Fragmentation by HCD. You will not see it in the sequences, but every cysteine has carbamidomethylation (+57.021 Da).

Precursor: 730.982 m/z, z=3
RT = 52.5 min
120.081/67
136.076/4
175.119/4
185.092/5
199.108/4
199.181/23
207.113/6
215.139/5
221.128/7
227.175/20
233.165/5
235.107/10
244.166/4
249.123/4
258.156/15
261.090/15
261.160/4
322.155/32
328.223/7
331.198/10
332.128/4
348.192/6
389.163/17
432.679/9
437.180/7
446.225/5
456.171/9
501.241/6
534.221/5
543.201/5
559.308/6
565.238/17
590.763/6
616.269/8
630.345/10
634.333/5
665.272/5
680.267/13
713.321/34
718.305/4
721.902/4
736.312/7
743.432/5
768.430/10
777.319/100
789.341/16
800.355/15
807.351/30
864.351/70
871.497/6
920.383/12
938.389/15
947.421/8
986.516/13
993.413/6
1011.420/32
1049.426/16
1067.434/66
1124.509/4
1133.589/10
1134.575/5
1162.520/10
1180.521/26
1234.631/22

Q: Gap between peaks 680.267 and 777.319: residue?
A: The residue mass of proline (P) is 97.053, which matches the gap of 97.052.

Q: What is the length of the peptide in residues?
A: Its length is 19 residues.

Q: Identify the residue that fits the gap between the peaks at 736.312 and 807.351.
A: For a gap of 71.039, the match is alanine (A), with residue mass 71.037.

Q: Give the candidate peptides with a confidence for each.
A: TPSSYEAAMELFSPDQDM(ox)R (almost certain)

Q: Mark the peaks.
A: 175.119: y1, 322.155: y2, 437.180: y3, 565.238: y4, 680.267: y5, 777.319: y6, 389.163: y6(2+), 864.351: y7, 432.679: y7(2+), 1011.420: y8, 1124.509: y9, 199.108: b2, 665.272: b6, 736.312: b7, 807.351: b8, 938.389: b9, 1067.434: b10, 1180.521: b11, 258.156: y2-CH4SO, 501.241: y4-CH4SO, 616.269: y5-CH4SO, 713.321: y6-CH4SO, 800.355: y7-CH4SO, 947.421: y8-CH4SO, 993.413: y8-H2O, 718.305: b7-H2O, 789.341: b8-H2O, 920.383: b9-H2O, 1049.426: b10-H2O, 185.092: internal PS, 207.113: internal FS-CO, 233.165: internal LF-CO, 235.107: internal FS, 261.090: internal ME, 261.160: internal LF, 332.128: internal AME, 348.192: internal LFS, 456.171: internal PDQD, 120.081: imm. F, 136.076: imm. Y

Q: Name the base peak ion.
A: You are looking at y6 at m/z 777.319, which corresponds to the last 6 residues (PDQDMR), charge 1+.

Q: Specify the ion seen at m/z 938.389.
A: m/z 938.389 is identified as b9, representing the first 9 residues (TPSSYEAAM), charge 1+.

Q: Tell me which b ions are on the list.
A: b2, b6, b7, b8, b9, b10 and b11.